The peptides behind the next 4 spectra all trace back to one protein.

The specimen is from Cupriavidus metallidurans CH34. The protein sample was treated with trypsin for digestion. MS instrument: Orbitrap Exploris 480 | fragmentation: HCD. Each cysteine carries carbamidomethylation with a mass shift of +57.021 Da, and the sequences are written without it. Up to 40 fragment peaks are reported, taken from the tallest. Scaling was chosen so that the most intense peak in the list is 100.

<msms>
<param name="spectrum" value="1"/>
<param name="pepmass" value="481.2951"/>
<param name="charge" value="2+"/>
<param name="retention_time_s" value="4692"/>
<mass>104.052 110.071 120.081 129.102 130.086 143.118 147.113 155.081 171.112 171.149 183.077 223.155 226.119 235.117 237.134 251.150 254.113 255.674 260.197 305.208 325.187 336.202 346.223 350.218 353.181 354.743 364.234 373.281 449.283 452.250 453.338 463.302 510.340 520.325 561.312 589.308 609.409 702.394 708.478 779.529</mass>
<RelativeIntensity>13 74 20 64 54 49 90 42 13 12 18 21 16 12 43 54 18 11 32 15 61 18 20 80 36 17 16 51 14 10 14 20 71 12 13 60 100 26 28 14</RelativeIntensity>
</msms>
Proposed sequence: (-17.03)-QAAVVHLLK
Estimated confidence: 99%
Assigned peaks:
- 609.409: y5
- 147.113: y1
- 350.218: internal VHL
- 110.071: imm. H
- 510.340: y4
- 129.102: y1-H2O
- 325.187: a4
- 589.308: b6
- 130.086: y1-NH3
- 251.150: internal HL
- 373.281: y3
- 143.118: internal AV-CO
- 237.134: internal VH
- 155.081: a2
- 353.181: b4
- 260.197: y2
- 708.478: y6
- 702.394: b7
- 223.155: internal HL-CO
- 463.302: internal VHLL
- 183.077: b2
- 336.202: internal VVH
- 254.113: b3
- 354.743: y6(2+)
- 364.234: internal HLL
- 226.119: a3
- 305.208: y5(2+)
- 171.112: internal AV
- 561.312: a6
- 255.674: y4(2+)
- 452.250: b5

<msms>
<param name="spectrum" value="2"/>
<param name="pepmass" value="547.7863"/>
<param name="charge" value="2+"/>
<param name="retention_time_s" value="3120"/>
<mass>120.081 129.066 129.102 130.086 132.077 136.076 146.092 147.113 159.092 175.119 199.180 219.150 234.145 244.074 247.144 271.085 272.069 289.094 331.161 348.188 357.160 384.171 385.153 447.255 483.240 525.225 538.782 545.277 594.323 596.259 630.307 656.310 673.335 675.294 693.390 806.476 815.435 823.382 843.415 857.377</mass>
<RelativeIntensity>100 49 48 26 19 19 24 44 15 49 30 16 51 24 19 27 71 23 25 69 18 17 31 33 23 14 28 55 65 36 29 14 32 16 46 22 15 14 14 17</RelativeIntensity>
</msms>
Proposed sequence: QCIVFVNSK
Estimated confidence: 99%
Assigned peaks:
- 120.081: imm. F
- 272.069: b2-NH3
- 348.188: y3
- 594.323: y5
- 234.145: y2
- 129.102: y1-H2O
- 693.390: y6
- 147.113: y1
- 447.255: y4
- 385.153: b3-NH3
- 630.307: b5-H2O
- 538.782: prec-H2O(2+)
- 271.085: b2-H2O
- 130.086: y1-NH3
- 331.161: y3-NH3
- 289.094: b2
- 483.240: b4-H2O
- 806.476: y7
- 247.144: internal VF
- 384.171: b3-H2O
- 219.150: internal VF-CO
- 843.415: b7-H2O
Likely interfering peptide: HNCLAFNLQGGQQR, 3+, precursor 548.27. Ions: y1 175.119, b4 525.225, y5 545.277, b5 596.259, y6 673.335, b7 857.377

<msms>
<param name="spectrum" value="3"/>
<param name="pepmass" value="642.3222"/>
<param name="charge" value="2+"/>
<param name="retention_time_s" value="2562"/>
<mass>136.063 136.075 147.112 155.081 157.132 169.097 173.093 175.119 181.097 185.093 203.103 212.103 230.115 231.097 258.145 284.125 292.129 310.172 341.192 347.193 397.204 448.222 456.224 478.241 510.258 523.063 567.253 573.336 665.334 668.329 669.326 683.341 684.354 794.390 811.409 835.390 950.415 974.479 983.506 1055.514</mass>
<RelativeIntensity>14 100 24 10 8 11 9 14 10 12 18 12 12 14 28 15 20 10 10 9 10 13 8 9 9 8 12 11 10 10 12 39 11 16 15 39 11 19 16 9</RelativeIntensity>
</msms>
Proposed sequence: (-17.03)-QVVYQVQDGHK
Estimated confidence: 99%
Assigned peaks:
- 136.075: imm. Y
- 683.341: y6
- 147.112: y1
- 292.129: internal YQ
- 974.479: y8
- 794.390: y7-NH3
- 284.125: y5-NH3(2+)
- 811.409: y7
- 567.253: y5-NH3
- 310.172: b3
- 341.192: y3
- 665.334: y6-H2O
- 397.204: y7-H2O(2+)
- 1055.514: y9-H2O
- 456.224: y4

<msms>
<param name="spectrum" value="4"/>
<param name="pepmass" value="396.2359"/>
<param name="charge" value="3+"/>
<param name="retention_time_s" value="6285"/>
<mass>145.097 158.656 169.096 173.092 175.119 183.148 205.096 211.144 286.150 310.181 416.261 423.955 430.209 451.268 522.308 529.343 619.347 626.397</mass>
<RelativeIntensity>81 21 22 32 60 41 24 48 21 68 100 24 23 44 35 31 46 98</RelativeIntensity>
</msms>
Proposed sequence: TAGFALPIIQR
Estimated confidence: 99%
Assigned peaks:
- 416.261: y3
- 626.397: y5
- 145.097: a2
- 175.119: y1
- 211.144: internal LP
- 183.148: internal LP-CO
- 173.092: b2
- 529.343: y4
- 205.096: internal GF
- 430.209: b5-H2O
- 286.150: y2-NH3

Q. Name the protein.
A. DEAD-box ATP-dependent RNA helicase RhpA (rhlE, Q1LK67).

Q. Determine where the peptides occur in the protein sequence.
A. TAGFALPIIQR (124-134), QVVYQVQDGHK (296-306), QAAVVHLLK (307-315), QCIVFVNSK (325-333).

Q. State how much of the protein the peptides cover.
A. 7% coverage, from 40 of 556 residues.